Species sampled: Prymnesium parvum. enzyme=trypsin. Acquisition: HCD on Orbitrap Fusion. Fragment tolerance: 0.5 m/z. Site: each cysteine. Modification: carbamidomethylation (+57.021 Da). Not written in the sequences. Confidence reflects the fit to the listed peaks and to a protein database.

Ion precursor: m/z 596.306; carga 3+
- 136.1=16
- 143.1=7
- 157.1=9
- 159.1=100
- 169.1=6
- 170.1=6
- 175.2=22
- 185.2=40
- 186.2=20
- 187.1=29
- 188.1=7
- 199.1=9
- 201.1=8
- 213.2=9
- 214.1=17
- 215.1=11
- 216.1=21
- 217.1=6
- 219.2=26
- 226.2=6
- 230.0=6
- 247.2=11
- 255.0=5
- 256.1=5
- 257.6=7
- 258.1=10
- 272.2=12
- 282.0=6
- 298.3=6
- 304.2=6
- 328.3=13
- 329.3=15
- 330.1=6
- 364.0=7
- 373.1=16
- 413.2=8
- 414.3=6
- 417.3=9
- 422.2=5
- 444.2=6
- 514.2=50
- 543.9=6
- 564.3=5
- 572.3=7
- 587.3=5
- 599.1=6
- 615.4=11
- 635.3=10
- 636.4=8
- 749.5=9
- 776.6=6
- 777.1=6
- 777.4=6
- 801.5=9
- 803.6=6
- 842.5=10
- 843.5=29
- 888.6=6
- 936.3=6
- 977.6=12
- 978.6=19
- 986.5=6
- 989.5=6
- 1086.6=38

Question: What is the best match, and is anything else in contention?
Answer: DAWLSKPTSWTPLER 99%

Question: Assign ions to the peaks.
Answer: 175.2 y1 +R | 304.2 y2 +E | 417.3 y3 +L | 514.2 y4 +P | 258.1 y4^2 | 615.4 y5 +T | 801.5 y6 +W | 888.6 y7 +S | 989.5 y8 +T | 1086.6 y9 +P | 543.9 y9^2 | 187.1 b2 +DA | 373.1 b3 +W | 986.5 b9 | 157.1 y1-H2O | 169.1 b2-H2O | 159.1 imm. W

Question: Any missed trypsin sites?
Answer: Count: 0.

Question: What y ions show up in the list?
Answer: y1, y2, y3, y4, y5, y6, y7, y8 and y9.